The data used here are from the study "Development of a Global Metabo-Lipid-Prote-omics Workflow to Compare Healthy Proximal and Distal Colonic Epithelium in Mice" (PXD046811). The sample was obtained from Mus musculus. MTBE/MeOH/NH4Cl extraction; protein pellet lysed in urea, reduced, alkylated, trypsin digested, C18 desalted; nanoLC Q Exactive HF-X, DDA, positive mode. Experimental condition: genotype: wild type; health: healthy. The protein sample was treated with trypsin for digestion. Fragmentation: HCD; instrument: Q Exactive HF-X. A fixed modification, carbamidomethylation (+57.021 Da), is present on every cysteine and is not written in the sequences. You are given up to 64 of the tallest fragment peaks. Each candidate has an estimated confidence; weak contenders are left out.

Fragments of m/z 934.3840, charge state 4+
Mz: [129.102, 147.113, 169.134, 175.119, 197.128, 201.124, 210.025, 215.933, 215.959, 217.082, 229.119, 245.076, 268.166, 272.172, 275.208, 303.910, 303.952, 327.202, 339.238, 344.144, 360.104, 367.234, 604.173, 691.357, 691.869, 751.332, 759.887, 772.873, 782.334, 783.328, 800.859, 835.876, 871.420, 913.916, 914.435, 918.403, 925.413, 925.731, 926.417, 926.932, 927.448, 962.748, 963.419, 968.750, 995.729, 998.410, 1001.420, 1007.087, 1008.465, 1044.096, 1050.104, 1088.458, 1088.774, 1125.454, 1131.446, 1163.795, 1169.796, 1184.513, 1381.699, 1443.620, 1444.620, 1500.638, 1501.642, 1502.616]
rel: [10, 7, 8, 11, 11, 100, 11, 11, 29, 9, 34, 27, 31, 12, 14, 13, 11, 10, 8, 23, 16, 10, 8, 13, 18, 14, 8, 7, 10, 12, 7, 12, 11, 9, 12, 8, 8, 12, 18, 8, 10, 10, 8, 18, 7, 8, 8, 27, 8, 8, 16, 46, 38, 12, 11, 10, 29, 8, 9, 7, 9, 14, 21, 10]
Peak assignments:
147.11 y1
275.21 y2
1381.70 y12
691.36 y12++
759.89 y13++
925.41 y24+++
229.12 b2
344.14 b3
129.10 y1-H2O
1443.62 y25-NH3++
1500.64 y26-H2O++
201.12 a2
360.10 int DED
Leading candidate: DLDEDEDEDEDDVGEHEDDHPGMEVVLHEDKK
Confidence: 0.60
Precursor neutral mass: 3733.507 Da